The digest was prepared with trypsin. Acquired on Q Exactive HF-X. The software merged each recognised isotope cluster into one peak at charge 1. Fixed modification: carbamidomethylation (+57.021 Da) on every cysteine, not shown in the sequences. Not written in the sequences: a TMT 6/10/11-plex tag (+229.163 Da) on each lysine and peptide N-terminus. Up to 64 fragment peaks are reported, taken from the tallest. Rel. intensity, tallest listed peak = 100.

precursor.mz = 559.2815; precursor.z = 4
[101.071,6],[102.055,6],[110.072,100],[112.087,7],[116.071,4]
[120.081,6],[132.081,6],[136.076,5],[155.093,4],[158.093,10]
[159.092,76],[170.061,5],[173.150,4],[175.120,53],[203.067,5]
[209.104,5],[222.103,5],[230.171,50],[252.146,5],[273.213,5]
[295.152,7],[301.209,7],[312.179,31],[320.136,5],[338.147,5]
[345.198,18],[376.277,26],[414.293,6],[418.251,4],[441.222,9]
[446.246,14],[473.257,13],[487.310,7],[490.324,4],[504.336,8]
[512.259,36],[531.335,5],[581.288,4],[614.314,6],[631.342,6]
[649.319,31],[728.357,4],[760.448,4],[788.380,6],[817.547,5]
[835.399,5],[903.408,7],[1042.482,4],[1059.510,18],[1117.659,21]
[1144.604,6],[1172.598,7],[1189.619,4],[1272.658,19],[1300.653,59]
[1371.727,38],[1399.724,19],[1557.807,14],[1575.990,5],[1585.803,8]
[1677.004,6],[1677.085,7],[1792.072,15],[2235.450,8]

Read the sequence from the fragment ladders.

The neutral mass is 2233.097 Da for the 4+ precursor at m/z 559.2815.

Starting from water plus a proton (19.018), the y series reads from the C-terminus:
y1 175.120: +156.102 = R
y2 312.179: +137.059 = H
y3 441.222: +129.043 = E
y4 512.259: +71.037 = A
y5 649.319: +137.060 = H
y6 835.399: +186.080 = W
From the last y ion up to MH+: 1398.71 = a gap (residues unknown)

The b ions, taken from the N-terminus, build up from a proton (1.007):
b1 345.198: +344.191 = D with the terminal +229.16
b2 473.257: +128.059 = Q
b4 788.380: +315.123 = a mass that would fit E + W
b5 903.408: +115.028 = D
b6 1059.510: +156.102 = R
b7 1172.598: +113.088 = L/I
b8 1300.653: +128.055 = Q
b9 1399.724: +99.071 = V
b10 1585.803: +186.079 = W

Together the steps give DQ<315.123>DRLQVWHAEHR, with each open stretch written as its mass. L stands for leucine or isoleucine, which have the same mass.

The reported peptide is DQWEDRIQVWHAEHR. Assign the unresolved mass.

315.123 = WE (calculated 315.122)
The peptide's calculated mass is 2233.098 Da.

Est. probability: 99%
Annotation: 110.072: imm(H), 159.092: imm(W), 1300.653: b8, 175.120: y1, 230.171: tag ion, 1371.727: a9, 512.259: y4, 312.179: y2, 649.319: y5, 1399.724: b9, 1272.658: a8, 1059.510: b6, 345.198: b1, 1557.807: a10, 473.257: b2, 158.093: y1-NH3, 441.222: y3, 1585.803: b10, 903.408: b5, 1172.598: b7, 112.087: imm(R-NH3), 295.152: y2-NH3, 631.342: a3, 102.055: imm(E), 788.380: b4, 101.071: imm(Q), 1144.604: a7, 338.147: int. HAE, 835.399: y6, 209.104: int. HA, 320.136: int. HAE-H2O, 1042.482: b6-NH3